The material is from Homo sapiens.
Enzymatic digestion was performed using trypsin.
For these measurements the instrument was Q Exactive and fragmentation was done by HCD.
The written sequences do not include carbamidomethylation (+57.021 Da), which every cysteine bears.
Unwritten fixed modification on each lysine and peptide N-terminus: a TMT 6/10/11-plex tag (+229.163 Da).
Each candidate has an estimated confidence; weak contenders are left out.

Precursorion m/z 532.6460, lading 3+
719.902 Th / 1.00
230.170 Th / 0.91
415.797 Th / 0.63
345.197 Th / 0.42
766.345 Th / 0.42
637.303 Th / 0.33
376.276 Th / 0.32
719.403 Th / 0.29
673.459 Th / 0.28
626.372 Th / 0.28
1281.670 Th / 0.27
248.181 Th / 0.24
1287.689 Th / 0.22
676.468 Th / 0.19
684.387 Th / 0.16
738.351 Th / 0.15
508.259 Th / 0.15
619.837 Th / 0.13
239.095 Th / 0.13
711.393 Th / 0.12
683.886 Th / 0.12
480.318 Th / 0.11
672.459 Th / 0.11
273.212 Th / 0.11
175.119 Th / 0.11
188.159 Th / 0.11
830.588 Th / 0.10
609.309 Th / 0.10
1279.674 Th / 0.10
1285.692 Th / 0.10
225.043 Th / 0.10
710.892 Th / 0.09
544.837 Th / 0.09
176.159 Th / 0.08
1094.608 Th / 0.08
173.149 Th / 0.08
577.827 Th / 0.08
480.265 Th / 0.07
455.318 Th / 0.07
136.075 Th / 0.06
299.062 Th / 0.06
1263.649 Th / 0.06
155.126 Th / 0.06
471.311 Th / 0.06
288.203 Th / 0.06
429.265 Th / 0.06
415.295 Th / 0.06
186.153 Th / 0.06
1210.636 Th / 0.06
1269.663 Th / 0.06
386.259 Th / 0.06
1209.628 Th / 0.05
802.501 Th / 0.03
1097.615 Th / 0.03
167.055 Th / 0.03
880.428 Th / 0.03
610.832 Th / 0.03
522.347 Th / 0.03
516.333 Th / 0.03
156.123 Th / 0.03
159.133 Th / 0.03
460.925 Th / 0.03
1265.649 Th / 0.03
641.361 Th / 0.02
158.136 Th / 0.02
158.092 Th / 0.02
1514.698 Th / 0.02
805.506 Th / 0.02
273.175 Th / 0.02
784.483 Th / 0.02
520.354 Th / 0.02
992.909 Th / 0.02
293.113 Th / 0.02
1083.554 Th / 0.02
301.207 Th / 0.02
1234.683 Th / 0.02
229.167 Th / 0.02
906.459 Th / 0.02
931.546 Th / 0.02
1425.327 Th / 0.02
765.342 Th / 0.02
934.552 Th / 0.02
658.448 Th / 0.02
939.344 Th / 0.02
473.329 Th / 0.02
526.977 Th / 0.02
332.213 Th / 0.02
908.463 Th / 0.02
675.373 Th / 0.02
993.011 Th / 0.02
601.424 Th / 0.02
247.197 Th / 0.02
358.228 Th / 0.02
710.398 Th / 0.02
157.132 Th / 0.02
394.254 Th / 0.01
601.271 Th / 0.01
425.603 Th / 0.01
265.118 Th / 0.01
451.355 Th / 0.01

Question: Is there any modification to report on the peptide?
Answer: No, there is none to report.

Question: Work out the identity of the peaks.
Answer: 376.28: y1 +K | 830.59: y3 +PK | 415.80: y3^2 | 480.32: y4^2 +E | 544.84: y5^2 +E | 626.37: y6^2 +Y | 345.20: b1 +D | 508.26: b2 +Y | 637.30: b3 +E | 766.35: b4 +E | 610.83: b6^2 +PK | 471.31: y4-18^2 | 480.27: a2 | 609.31: a3 | 738.35: a4 | 136.08: Y immonium | 230.17: whole tag

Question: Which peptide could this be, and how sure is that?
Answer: DYEEPKK
Confidence: very strong
Competing matches: n/a